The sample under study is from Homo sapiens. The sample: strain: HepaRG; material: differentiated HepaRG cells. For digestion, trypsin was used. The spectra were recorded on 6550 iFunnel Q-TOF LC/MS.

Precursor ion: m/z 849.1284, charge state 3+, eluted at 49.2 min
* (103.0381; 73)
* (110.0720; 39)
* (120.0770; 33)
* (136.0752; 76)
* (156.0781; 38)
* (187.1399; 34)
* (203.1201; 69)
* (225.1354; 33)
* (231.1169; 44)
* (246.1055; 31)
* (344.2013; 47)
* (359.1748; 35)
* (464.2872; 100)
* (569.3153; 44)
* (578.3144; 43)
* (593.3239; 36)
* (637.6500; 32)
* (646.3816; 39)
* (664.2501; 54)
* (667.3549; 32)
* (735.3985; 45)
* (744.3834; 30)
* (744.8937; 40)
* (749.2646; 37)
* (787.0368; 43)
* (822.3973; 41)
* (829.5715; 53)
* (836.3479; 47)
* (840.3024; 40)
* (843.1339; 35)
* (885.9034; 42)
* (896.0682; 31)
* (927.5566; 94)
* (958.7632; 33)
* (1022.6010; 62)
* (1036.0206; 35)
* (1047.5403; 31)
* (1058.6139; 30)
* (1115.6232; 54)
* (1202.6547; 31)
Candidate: AASVRPVLDIYSASGMPLASLLWK
Est. probability: 90%
Formula: C117H189N29O32S
Calculated monoisotopic mass: 2544.3774 Da
Error: -5.5 ppm
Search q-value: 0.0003
Source protein: Vacuolar protein sorting-associated protein 16 homolog (VPS16, Q9H269)
Residues whose order the peaks leave open: A1-I10, S12-A13, P17-A19, S20-K24
Peak identities:
m/z 646.3816: y5
m/z 927.5566: y8
m/z 464.2872: y8^2
m/z 1058.6139: y9
m/z 1115.6232: y10
m/z 1202.6547: y11
m/z 1022.6010: b10
m/z 593.3239: b11^2
m/z 744.3834: b15^2
m/z 735.3985: b15-H2O^2
m/z 843.1339: p-H2O^3
m/z 246.1055: int SAS
m/z 136.0752: Imm-Y